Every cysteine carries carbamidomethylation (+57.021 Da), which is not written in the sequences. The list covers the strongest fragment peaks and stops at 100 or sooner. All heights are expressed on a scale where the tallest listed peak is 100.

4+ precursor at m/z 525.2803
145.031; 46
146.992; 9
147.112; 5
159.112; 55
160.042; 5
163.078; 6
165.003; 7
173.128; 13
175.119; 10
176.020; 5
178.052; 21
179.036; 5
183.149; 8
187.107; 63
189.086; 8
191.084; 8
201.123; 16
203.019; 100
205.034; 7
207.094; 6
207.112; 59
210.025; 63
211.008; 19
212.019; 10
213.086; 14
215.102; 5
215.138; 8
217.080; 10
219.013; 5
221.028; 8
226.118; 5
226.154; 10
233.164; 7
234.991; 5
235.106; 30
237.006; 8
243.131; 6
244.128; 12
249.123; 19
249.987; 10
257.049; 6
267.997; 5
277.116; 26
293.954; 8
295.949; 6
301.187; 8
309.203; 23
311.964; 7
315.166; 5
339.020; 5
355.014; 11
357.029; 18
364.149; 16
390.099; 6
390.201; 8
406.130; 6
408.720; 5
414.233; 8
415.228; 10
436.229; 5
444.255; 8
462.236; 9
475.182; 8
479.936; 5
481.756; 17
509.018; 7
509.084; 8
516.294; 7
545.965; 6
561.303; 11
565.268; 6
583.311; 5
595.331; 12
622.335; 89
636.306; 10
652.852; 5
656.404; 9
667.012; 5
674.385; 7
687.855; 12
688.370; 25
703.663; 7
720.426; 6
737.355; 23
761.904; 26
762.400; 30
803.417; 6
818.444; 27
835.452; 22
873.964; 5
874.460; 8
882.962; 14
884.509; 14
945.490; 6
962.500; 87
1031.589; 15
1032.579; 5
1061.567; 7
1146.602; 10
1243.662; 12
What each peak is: [(175.12, "y1+ +R"), (436.23, "y3+ +NF"), (565.27, "y4+ +E"), (636.31, "y5+ +A"), (737.36, "y6+ +T"), (962.50, "y8+ +PK"), (481.76, "y8++"), (1061.57, "y9+ +V"), (595.33, "y10++ +K"), (652.85, "y11++ +D"), (688.37, "y12++ +A"), (761.90, "y13++ +F"), (818.44, "y14++ +L"), (545.97, "y14+++"), (882.96, "y15++ +E"), (667.01, "y17+++ +SF"), (187.11, "b2+ +VS"), (945.49, "y8-NH3+"), (873.96, "y15-H2O++"), (874.46, "y15-NH3++"), (159.11, "a2+"), (301.19, "int KTA"), (315.17, "int ADK"), (364.15, "int SFE"), (390.20, "int FEL"), (414.23, "int ADKV"), (462.24, "int FADK"), (762.40, "y13++ isotope")]
Candidate sequences:
1) VSFELFADKVPKTAENFR: high, 99%
Mods: none
Calculated monoisotopic mass: 2097.0895 Da
Precursor error: +1.2 ppm
Bond coverage: 15 of 17
Order not fixed by the main ion series: P11-K12, N16-F17

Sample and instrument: Organisms in this study: Homo sapiens and Mus musculus. Cleaved with trypsin. Which instrument? Q Exactive.